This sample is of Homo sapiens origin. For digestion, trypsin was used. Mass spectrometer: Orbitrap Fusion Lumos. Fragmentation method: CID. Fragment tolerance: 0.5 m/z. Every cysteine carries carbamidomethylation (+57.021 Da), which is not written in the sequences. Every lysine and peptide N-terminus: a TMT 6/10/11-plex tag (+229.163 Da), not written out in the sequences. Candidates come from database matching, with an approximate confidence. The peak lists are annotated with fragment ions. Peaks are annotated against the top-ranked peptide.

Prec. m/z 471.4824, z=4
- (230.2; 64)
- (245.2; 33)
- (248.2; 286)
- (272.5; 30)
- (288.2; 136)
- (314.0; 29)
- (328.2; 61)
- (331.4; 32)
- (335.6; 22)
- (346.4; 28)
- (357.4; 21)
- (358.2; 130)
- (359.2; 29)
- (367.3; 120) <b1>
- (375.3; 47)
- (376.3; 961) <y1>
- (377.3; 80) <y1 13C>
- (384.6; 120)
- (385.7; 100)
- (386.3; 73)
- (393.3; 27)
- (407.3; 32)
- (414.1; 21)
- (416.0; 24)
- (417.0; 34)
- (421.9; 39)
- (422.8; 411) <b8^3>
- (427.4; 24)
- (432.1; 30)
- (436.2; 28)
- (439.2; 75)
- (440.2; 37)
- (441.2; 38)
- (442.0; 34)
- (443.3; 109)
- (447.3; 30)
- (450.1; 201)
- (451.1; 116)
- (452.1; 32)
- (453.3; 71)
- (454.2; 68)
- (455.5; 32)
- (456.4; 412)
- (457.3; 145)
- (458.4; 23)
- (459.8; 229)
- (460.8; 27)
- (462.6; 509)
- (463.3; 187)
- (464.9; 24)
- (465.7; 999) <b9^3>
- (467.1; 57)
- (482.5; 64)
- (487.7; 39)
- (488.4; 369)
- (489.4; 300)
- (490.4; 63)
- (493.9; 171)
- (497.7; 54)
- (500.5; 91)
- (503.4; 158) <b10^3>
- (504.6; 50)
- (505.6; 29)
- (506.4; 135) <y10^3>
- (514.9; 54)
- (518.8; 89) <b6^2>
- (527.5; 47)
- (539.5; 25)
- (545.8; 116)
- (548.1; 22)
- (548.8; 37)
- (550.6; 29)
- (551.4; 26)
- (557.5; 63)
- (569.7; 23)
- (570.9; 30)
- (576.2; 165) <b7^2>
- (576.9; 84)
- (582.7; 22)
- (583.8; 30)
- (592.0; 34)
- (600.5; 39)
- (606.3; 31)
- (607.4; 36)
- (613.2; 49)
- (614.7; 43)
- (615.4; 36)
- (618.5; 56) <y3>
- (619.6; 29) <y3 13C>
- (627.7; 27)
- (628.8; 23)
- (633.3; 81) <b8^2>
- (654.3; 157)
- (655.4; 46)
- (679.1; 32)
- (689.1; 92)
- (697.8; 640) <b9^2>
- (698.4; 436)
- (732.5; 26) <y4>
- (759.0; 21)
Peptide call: HCQDEHDNEIK [firm, 99%]
Monoisotopic mass: 1881.9045 Da | Source protein: E3 SUMO-protein ligase ZNF451 (ZNF451, Q9Y4E5) | Species: Homo sapiens | Observed mass: 1881.900 Da | Residues the ladder does not order: C2-H6